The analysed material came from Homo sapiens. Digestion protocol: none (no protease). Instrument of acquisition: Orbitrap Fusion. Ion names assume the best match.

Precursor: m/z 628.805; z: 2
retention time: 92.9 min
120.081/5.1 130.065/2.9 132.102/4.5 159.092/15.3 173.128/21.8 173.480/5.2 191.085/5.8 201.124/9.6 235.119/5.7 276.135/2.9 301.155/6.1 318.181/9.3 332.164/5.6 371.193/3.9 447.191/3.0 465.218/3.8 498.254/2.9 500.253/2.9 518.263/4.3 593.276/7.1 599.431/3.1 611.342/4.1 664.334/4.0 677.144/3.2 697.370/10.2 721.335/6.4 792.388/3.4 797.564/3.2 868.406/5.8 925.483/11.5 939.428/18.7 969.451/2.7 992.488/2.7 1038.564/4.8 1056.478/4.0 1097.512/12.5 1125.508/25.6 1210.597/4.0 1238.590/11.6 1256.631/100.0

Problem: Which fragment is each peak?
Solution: 120.08 -> Imm-F, 132.10 -> y1, 159.09 -> Imm-W, 173.13 -> a2, 201.12 -> b2, 276.14 -> internal FQ, 318.18 -> y2, 371.19 -> b4-H2O, 465.22 -> y3, 518.26 -> b5-H2O, 593.28 -> y4, 664.33 -> b6, 721.34 -> y5, 792.39 -> b7, 868.41 -> y6, 939.43 -> b8, 969.45 -> y7, 992.49 -> y8-CH4SO, 1056.48 -> y8, 1097.51 -> a9, 1125.51 -> b9

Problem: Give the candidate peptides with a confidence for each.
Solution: SLSTFQQM(+15.99)WI, very strong

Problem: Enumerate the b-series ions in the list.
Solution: b2, b6, b7, b8 and b9.